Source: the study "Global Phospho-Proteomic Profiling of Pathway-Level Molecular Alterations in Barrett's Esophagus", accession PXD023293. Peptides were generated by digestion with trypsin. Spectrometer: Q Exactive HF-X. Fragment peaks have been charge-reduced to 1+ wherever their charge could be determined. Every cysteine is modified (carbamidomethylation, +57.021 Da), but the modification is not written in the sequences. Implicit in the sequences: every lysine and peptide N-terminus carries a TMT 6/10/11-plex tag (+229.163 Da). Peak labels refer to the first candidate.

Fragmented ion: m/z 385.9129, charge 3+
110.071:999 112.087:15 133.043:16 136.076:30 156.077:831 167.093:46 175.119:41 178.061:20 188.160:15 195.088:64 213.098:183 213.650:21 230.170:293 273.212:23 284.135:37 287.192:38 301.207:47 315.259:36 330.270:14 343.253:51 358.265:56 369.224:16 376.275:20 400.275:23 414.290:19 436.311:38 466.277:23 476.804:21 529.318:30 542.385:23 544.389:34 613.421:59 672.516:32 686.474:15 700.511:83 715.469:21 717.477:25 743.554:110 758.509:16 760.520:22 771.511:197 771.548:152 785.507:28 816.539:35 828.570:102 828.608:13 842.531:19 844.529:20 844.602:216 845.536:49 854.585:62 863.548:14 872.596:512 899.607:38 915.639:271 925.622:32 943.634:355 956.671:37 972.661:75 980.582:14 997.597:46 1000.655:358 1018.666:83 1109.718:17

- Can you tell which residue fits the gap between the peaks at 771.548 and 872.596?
  With a residue mass of 101.048, threonine (T) matches the gap of 101.048.

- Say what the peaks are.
    110.07 immonium H
  156.08 y1
  872.60 b4
  1000.66 b6
  943.63 b5
  230.17 intact tag
  915.64 a5
  844.60 a4
  213.10 y2
  771.55 b3
  743.55 a3
  700.51 b2
  972.66 a6
  195.09 y2-H2O
  854.59 b4-H2O
  343.25 b1
  284.14 y3
  315.26 a1
  672.52 a2
  925.62 b5-H2O

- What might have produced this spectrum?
  LKATAGH (confidence 0.95)

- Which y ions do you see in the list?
  y1, y2 and y3.